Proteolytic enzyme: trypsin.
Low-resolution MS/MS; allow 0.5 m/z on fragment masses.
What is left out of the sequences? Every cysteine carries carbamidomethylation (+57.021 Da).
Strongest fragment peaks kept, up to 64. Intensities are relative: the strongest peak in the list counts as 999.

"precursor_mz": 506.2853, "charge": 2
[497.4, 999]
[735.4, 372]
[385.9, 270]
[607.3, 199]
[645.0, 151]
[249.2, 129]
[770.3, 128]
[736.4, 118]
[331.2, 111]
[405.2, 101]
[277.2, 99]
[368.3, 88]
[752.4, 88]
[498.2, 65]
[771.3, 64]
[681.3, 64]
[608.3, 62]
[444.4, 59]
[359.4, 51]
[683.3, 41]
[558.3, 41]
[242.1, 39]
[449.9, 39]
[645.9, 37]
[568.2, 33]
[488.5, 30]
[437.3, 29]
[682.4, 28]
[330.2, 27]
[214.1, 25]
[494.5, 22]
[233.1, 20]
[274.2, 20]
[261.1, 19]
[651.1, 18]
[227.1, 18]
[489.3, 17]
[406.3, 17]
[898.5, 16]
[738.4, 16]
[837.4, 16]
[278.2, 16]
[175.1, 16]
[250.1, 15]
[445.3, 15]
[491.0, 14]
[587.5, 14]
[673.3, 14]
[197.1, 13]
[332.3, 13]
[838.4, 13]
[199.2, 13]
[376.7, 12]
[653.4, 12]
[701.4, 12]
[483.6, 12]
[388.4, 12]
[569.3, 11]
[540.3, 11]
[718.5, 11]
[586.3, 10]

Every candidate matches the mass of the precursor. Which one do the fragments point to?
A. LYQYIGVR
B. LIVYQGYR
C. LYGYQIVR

A fits best. Ion matches (b and y): 15 for A, 6 for B and 10 for C.

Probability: 0.99
Marked peaks: 249.2 a2 | 274.2 y2 | 277.2 b2 | 331.2 y3 | 368.3 y6++ | 405.2 b3 | 406.3 b3 13C | 444.4 y4 | 445.3 y4 13C | 449.9 y7++ | 497.4 parent-H2O++ | 568.2 b4 | 569.3 b4 13C | 607.3 y5 | 608.3 y5 13C | 681.3 b5 | 682.4 b5 13C | 735.4 y6 | 736.4 y6 13C